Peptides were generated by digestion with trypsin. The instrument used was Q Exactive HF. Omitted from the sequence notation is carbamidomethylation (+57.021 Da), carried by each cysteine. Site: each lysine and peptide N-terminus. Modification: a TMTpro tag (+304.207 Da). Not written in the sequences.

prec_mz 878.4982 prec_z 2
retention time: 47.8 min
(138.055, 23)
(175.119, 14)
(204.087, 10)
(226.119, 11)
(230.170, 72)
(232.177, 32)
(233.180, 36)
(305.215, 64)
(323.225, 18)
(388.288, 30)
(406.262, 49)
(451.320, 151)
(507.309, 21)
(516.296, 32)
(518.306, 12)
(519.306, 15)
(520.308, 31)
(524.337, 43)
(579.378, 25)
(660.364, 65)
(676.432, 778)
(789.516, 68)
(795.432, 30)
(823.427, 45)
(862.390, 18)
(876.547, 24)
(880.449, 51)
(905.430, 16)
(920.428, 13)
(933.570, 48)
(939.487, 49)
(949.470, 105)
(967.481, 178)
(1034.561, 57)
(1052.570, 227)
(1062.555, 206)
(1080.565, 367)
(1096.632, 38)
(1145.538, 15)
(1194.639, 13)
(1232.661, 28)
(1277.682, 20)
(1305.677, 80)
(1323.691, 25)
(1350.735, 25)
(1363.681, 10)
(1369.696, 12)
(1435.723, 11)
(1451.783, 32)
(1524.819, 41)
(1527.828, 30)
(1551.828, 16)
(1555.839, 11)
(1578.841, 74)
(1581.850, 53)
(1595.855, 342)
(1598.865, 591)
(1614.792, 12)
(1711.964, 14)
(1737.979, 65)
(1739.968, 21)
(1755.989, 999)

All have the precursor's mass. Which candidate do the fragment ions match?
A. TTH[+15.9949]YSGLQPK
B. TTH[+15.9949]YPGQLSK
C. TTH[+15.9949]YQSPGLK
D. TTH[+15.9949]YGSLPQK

TTH[+15.9949]YGSLPQK, choice D.

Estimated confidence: highly likely
Fragment ions: p 1755.989 | y3 676.432 | b7 1080.565 | a7 1052.570 | b7-H2O 1062.555 | b6 967.481 | y1 451.320 | b6-H2O 949.470 | b9 1305.677 | y4 789.516 | b3 660.364 | tag ion 305.215 | b5 880.449 | b1 406.262 | a6 939.487 | y6 933.570 | b4 823.427 | y7 1096.632 | a4 795.432 | y8-NH3 1232.661 | y2 579.378 | y9 1350.735 | y5 876.547 | b2 507.309 | a9 1277.682 | int(PQ) 226.119